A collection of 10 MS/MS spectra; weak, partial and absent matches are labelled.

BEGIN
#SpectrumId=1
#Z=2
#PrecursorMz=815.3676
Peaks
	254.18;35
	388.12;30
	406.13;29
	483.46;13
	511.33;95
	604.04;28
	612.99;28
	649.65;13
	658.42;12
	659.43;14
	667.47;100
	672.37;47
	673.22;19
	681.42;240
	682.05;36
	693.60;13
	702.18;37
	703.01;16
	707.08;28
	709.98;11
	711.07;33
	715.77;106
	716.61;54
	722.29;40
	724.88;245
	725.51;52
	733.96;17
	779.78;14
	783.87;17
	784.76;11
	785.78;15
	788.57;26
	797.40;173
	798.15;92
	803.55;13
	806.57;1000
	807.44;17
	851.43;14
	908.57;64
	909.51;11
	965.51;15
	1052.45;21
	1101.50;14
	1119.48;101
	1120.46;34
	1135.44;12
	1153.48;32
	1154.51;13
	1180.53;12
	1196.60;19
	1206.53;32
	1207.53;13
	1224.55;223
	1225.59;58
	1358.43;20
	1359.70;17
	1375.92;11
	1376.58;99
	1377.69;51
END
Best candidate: no reliable match

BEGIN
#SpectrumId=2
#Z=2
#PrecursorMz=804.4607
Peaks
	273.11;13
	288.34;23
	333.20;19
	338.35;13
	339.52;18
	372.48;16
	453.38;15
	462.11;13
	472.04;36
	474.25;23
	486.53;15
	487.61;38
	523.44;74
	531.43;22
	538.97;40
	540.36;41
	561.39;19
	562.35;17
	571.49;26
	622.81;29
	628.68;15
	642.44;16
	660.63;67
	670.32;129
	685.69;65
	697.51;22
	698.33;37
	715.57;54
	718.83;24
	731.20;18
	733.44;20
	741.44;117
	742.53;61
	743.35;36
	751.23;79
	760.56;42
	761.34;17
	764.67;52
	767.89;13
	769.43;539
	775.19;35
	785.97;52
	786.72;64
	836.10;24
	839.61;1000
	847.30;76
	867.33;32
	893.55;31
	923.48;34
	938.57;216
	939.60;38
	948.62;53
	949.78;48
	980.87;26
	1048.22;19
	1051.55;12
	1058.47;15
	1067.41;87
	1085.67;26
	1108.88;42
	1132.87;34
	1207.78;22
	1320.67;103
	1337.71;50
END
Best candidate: unassigned

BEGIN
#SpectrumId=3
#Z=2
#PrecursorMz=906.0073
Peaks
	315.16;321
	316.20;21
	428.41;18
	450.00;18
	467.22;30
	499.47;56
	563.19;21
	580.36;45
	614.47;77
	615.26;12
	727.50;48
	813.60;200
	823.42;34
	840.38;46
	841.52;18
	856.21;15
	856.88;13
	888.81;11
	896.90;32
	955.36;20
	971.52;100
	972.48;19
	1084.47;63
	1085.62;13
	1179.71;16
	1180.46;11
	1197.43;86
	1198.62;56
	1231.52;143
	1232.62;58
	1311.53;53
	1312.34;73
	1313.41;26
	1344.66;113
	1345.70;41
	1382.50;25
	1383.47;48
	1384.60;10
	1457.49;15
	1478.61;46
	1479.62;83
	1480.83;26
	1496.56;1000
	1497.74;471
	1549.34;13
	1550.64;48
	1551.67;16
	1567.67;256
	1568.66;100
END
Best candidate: VTNINDRSAP[Oxidation]ILEKPK (0.90)
Error: +2.9 ppm; Taxon: Homo sapiens
Fragment annotation:
| m/z | ion |
|---|---|
| 315.16 | b3+ |
| 614.47 | y5+ |
| 727.50 | y6+ |
| 813.60 | b7+ |
| 823.42 | y7-NH3+ |
| 840.38 | y7+ |
| 841.52 | y7+ isotope |
| 896.90 | p-H2O++ |
| 971.52 | b9+ |
| 972.48 | b9+ isotope |
| 1084.47 | b10+ |
| 1085.62 | b10+ isotope |
| 1197.43 | b11+ |
| 1198.62 | b11+ isotope |
| 1478.61 | y13-H2O+ |
| 1479.62 | y13-NH3+ |
| 1496.56 | y13+ |
| 1497.74 | y13+ isotope |
| 1550.64 | b14-NH3+ |
| 1551.67 | b14-NH3+ isotope |
| 1567.67 | b14+ |
| 1568.66 | b14+ isotope |

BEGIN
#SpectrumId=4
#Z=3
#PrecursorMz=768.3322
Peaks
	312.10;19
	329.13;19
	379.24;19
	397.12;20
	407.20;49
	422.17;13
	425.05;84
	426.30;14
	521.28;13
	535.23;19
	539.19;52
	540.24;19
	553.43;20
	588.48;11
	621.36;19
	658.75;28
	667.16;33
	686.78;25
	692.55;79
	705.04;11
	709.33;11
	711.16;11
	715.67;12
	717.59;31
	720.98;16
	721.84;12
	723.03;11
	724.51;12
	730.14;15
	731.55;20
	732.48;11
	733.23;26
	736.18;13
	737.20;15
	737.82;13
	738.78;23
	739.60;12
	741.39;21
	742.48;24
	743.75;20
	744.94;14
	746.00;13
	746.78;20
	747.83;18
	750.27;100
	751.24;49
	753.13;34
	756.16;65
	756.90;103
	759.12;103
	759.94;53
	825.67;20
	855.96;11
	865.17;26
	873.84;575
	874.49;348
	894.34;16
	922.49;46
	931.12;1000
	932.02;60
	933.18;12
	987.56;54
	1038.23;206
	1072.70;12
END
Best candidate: none found

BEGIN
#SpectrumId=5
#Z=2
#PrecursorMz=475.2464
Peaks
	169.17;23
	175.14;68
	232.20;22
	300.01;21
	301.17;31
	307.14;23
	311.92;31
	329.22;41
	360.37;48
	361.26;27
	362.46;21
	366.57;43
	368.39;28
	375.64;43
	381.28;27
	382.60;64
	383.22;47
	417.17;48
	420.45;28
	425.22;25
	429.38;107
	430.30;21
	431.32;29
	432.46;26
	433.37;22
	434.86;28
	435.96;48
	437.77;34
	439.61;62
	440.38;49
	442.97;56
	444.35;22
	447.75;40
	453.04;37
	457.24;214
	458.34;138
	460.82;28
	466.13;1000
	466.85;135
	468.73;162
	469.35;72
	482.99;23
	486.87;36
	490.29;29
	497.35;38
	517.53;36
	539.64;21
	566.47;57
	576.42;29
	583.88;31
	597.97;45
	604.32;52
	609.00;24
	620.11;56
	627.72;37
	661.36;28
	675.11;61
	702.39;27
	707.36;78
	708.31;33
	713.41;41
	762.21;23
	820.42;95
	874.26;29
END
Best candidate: EP[Oxidation]LQHPGR (0.99)
Error: +0.5 ppm
Fragment annotation:
| m/z | ion |
|---|---|
| 175.14 | y1+ |
| 232.20 | y2+ |
| 329.22 | y3+ |
| 604.32 | b5-NH3+ |
| 707.36 | y6+ |
| 708.31 | y6+ isotope |
| 820.42 | y7+ |

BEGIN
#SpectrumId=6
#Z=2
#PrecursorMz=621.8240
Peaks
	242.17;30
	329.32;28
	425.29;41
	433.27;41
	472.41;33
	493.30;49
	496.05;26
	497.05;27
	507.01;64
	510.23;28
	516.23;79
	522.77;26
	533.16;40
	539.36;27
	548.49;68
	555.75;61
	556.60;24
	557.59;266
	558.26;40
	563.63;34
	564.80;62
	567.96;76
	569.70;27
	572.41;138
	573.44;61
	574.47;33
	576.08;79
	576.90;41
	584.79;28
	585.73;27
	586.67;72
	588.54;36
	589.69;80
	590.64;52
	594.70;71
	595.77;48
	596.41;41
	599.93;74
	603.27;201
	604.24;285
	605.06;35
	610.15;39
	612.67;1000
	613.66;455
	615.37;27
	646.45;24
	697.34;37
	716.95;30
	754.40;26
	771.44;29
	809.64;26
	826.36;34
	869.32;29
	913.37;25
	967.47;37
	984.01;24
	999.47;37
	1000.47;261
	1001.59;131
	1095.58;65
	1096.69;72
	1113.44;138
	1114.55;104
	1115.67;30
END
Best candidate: KLSSETYSQAK isolated at M+1 (0.90); or KP[Oxidation]SSRSGGP[Oxidation]P[Oxidation]PK (0.05)
Fragment annotation (top candidate):
| m/z | ion |
|---|---|
| 242.17 | b2+ |
| 433.27 | y4+ |
| 557.59 | y10++ |
| 596.41 | y5+ |
| 612.67 | p-H2O++ |
| 646.45 | b6+ |
| 697.34 | y6+ |
| 826.36 | y7+ |
| 913.37 | y8+ |
| 1000.47 | y9+ |
| 1001.59 | y9+ isotope |
| 1113.44 | y10+ |
| 1114.55 | y10+ isotope |

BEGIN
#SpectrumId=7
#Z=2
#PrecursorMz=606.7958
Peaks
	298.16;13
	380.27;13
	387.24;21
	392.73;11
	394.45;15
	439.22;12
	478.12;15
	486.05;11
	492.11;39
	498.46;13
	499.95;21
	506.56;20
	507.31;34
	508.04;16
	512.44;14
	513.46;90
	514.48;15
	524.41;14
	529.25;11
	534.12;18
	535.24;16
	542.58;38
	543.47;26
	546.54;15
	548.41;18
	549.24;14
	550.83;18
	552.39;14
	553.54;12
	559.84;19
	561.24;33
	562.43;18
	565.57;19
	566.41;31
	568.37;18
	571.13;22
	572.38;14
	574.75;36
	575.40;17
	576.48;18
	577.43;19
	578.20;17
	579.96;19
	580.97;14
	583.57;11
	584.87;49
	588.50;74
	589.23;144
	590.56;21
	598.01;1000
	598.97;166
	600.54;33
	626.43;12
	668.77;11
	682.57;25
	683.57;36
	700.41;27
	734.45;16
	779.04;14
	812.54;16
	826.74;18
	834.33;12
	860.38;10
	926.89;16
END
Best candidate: no peptide assigned

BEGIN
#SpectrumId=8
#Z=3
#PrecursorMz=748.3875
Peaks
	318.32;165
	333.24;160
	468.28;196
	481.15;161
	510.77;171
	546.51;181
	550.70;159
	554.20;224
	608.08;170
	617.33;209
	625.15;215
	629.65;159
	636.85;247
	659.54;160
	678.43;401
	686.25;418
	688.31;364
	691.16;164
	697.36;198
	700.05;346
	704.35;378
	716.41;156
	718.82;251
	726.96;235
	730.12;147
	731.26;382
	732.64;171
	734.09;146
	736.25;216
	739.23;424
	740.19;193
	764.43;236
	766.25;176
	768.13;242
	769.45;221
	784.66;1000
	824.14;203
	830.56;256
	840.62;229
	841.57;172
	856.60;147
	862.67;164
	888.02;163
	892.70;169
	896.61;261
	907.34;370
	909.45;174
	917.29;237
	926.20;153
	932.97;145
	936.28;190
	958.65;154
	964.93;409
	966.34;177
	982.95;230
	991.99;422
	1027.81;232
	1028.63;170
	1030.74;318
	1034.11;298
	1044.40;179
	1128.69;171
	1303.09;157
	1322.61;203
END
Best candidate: none found

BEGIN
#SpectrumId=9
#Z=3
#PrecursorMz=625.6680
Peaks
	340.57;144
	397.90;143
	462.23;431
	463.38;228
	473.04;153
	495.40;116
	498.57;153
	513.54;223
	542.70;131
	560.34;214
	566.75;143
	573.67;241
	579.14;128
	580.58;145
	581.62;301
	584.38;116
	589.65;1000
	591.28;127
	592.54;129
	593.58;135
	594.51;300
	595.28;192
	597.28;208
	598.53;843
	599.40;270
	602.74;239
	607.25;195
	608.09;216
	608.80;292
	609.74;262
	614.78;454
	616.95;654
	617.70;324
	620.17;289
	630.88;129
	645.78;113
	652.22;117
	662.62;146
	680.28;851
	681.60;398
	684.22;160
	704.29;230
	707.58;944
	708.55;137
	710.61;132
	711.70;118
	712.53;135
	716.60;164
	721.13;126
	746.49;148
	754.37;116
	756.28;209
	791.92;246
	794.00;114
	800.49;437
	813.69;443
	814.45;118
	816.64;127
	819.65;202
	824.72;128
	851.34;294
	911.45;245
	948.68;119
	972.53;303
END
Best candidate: unidentified

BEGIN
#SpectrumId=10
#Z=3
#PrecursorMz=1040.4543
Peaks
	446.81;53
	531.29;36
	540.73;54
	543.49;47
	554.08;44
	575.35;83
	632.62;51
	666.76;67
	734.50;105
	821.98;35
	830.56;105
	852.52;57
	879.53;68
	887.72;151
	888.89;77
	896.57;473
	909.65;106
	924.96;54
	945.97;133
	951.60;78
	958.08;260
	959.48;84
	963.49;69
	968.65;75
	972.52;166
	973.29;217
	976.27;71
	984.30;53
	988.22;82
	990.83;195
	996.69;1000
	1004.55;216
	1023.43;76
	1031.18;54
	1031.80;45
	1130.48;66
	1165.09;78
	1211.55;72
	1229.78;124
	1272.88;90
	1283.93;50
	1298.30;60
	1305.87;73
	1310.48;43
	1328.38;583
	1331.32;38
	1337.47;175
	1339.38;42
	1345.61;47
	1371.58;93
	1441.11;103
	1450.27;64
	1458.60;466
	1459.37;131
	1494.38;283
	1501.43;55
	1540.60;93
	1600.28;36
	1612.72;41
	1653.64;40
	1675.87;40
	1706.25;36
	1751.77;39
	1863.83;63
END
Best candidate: unassigned

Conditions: Species sampled: Homo sapiens. The spectra were recorded on LTQ FT. Fragments were measured at unit resolution, so match them within 0.5 m/z.